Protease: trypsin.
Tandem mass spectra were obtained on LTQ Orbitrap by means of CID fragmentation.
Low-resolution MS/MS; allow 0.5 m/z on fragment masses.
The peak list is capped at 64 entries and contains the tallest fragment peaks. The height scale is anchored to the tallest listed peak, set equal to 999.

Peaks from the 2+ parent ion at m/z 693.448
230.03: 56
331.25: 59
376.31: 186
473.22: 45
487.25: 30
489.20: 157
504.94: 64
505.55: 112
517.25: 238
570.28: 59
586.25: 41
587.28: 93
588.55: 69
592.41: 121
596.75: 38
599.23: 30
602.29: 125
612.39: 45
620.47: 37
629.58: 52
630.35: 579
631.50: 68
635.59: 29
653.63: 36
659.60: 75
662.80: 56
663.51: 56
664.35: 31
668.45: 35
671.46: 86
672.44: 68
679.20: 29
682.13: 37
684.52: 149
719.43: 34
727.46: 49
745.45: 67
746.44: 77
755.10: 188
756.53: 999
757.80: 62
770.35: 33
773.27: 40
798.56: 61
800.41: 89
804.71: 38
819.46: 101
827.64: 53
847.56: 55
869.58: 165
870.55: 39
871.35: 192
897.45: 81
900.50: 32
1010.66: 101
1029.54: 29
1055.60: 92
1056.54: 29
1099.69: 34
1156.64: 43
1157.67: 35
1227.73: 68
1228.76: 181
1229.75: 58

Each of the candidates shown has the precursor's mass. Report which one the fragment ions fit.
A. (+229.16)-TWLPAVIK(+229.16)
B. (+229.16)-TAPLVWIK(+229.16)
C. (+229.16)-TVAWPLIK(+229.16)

A - (+229.16)-TWLPAVIK(+229.16).

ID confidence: firm
What each peak is: y1 at 376.31, y3 at 588.55, y4 at 659.60, y5 at 756.53, y6 at 869.58, y7 at 1055.60, b1 at 331.25, b2 at 517.25, b3 at 630.35, b4 at 727.46, b5 at 798.56, b6 at 897.45, b7 at 1010.66, b3-18 at 612.39, a3 at 602.29, y2 or a2 at 489.20, prec-18^2 at 684.52, b3 13C at 631.50, y6 13C at 870.55, y7 13C at 1056.54